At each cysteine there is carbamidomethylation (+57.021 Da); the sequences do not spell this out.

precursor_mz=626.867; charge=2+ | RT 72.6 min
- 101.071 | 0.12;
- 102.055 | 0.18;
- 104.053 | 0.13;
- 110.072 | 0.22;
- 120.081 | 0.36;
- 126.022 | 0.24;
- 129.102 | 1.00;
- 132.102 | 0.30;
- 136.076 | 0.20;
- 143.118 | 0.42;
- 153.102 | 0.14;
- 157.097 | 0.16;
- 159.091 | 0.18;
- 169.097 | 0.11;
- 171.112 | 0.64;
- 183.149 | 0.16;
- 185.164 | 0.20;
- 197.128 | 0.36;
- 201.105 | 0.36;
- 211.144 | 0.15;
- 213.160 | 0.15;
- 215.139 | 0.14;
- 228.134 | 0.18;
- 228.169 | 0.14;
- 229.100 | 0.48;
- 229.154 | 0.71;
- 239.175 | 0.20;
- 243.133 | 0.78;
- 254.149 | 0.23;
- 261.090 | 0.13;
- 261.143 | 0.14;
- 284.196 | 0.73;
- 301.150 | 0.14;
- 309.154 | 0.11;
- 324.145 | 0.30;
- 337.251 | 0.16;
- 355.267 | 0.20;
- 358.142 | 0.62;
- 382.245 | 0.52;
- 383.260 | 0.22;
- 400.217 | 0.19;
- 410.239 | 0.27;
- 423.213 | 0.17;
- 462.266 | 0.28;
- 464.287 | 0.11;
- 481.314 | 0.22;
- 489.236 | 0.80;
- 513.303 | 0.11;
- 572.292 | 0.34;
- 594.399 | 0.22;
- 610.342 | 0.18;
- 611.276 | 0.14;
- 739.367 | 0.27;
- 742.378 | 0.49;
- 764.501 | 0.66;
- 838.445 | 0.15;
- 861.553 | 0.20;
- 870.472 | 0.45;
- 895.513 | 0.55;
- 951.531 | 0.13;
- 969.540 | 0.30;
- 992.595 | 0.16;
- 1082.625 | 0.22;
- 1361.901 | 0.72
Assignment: VAIVKPGVPMEI
How sure: 0.90
Modifications: none
Molecular formula: C58H101N13O15S
Monoisotopic mass: 1251.7261 Da
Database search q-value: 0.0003
Fragment annotation: [(102.06, "imm(E)"), (104.05, "imm(M)"), (132.10, "y1"), (143.12, "a2"), (153.10, "b2-18"), (171.11, "b2"), (243.13, "y2-18"), (254.15, "int PGV"), (261.14, "y2"), (284.20, "b3"), (358.14, "int PME"), (382.25, "int VKPG"), (489.24, "y4"), (742.38, "y7"), (764.50, "b8"), (861.55, "b9"), (870.47, "y8"), (951.53, "y9-18"), (969.54, "y9"), (992.60, "b10"), (1082.63, "y10")]

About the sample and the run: Taxonomy: Mus musculus. There was no protease digestion in this experiment. Instrument used: Q Exactive.